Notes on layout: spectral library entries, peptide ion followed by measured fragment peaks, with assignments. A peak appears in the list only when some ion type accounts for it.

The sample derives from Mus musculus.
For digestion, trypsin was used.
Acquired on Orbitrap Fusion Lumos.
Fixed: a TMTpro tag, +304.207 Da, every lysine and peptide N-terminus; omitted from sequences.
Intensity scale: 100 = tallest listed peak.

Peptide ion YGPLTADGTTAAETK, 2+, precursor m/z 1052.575
451.3204 | 100% y1
468.2779 | 99% b1
305.2146 | 90% cleaved tag
1082.6041 | 57% y8
552.3670 | 54% y2
440.2824 | 50% a1
525.3004 | 46% b2
752.4481 | 41% y4
836.4899 | 37% b5
823.4827 | 34% y5
735.4370 | 31% b4
1022.5501 | 27% b7
907.5183 | 23% b6
707.4423 | 23% a4
1180.6132 | 17% b9
681.4097 | 16% y3
Assignment confidence: confident

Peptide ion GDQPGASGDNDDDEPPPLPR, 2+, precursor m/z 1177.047
676.4125 | 100% y6
477.2621 | 45% b2
605.3197 | 29% b3
805.4549 | 27% y7
920.4834 | 14% y8
1264.5782 | 12% y11
830.4328 | 10% b6
1035.5065 | 10% y9
577.3256 | 9% a3
272.1703 | 9% y2
579.3591 | 9% y5
482.3094 | 8% y4
659.3862 | 7% y6-NH3
255.1445 | 6% y2-NH3
562.3314 | 6% y5-NH3
1859.7982 | 6% y18-NH3
917.4590 | 6% b7
405.2489 | 5% int(PPPL)
362.2361 | 5% b1
1748.7651 | 5% y17
1133.5114 | 5% y10-NH3
1548.6411 | 5% b13
305.2124 | 4% cleaved tag
Assignment confidence: confident

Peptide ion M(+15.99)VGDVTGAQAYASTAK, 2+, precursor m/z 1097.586
451.3189 | 100% y1
659.3672 | 52% b4-CH4SO
710.4351 | 50% y4
781.4707 | 47% y5
522.3563 | 42% y2
944.5336 | 38% y6
623.4037 | 38% y3
452.2491 | 35% b1
723.3662 | 33% b4
1115.5988 | 32% b9-CH4SO
305.2133 | 28% cleaved tag
433.3080 | 26% y1-H2O
1015.5723 | 25% y7
1065.5845 | 24% prec-CH4SO^2+
758.4377 | 23% b5-CH4SO
822.4340 | 18% b5
987.5426 | 18% b8-CH4SO
487.3197 | 17% b2-CH4SO
1186.6328 | 17% b10-CH4SO
923.4803 | 17% b6
1271.6880 | 17% y10
859.4838 | 17% b6-CH4SO
544.3394 | 13% b3-CH4SO
1349.7004 | 12% b11-CH4SO
1471.7994 | 11% y12
1250.6261 | 10% b10
551.3206 | 10% b2
605.3965 | 9% y3-H2O
Assignment confidence: confident

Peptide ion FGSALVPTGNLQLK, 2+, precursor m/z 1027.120
780.4586 | 100% b5
879.5272 | 86% b6
1174.7123 | 75% y8
667.3749 | 47% b4
451.3203 | 43% y1
564.4045 | 30% y2
452.2829 | 29% b1
692.4627 | 22% y3
305.2146 | 20% cleaved tag
596.3373 | 19% b3
851.5322 | 14% a6
509.3042 | 11% b2
639.3788 | 11% a4
752.4630 | 11% a5
483.2565 | 9% int(PTGNL)
370.1723 | 8% int(PTGN)
976.6132 | 8% y6
805.5493 | 8% y4
424.2890 | 7% a1
1157.6917 | 6% y8-NH3
1248.6844 | 6% b10
1273.7772 | 6% y9
649.3595 | 4% b4-H2O
Assignment confidence: confident